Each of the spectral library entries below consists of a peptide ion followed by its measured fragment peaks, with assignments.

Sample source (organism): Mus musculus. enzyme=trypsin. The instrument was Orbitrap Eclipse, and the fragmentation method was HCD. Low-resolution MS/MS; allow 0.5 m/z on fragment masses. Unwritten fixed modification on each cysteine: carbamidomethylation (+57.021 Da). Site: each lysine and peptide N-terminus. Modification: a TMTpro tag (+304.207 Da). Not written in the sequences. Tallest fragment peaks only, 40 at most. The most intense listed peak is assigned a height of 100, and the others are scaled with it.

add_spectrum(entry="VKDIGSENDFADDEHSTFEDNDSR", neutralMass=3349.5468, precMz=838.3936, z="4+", moz=[230.08, 262.15, 263.18, 476.62, 491.31, 533.43, 561.56, 606.33, 669.16, 670.11, 735.82, 746.47, 766.56, 783.91, 784.62, 785.35, 792.04, 811.82, 818.07, 834.39, 857.95, 863.85, 883.37, 983.56, 984.56, 1008.15, 1008.80, 1031.17, 1053.86, 1054.74, 1058.69, 1066.55, 1070.63, 1071.57, 1072.54, 1074.75, 1076.83, 1163.80, 1207.70, 1336.85], I=[18.9, 100.0, 21.7, 60.9, 25.8, 25.3, 19.3, 13.1, 14.8, 13.7, 23.9, 11.8, 12.7, 41.9, 48.0, 21.0, 16.2, 13.0, 12.7, 20.4, 11.9, 12.5, 20.9, 41.4, 26.0, 12.8, 20.4, 24.7, 12.0, 13.6, 15.6, 14.6, 62.0, 35.4, 30.1, 11.7, 12.1, 12.7, 15.4, 23.3], label=["", "y2", "", "b3++", "y4", "", "b5++", "y5", "y11++", "", "", "", "", "y13++", "", "", "", "", "", "", "b10++", "", "", "y8", "y8 iso1", "", "", "", "", "", "", "", "y9", "y9 iso1", "", "", "", "", "y10", "y11"])
Certainty: almost certain, 99%

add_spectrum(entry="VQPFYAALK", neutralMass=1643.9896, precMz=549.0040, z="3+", moz=[217.15, 230.20, 266.87, 305.27, 306.23, 315.45, 374.93, 380.26, 388.83, 390.30, 404.42, 418.37, 436.21, 451.45, 452.47, 457.31, 461.38, 470.55, 506.27, 511.97, 513.80, 517.37, 521.45, 522.50, 531.42, 532.65, 540.77, 564.51, 565.90, 635.64, 636.63, 706.61, 707.74, 776.61, 777.76, 869.76, 870.87, 939.62, 940.58, 943.59], I=[19.7, 11.7, 20.5, 17.9, 10.1, 29.9, 22.7, 6.9, 48.5, 6.9, 21.6, 14.5, 11.4, 80.9, 26.6, 9.5, 7.5, 16.5, 9.4, 6.9, 7.7, 8.5, 15.5, 6.9, 20.0, 100.0, 7.4, 36.1, 12.1, 26.8, 10.3, 17.4, 7.7, 44.2, 16.4, 7.1, 7.0, 7.0, 8.9, 7.4], label=["", "", "b2++", "", "", "b3++", "", "", "b4++", "", "b1", "", "", "y1", "y1 iso1", "", "b5-H2O++", "b5++", "b6++", "", "", "", "", "", "", "b7-H2O++ or b2", "", "y2", "", "y3", "y3 iso1", "y4", "y4 iso1", "b4", "b4 iso1", "y5", "", "b5", "", ""])
Certainty: almost certain, 99%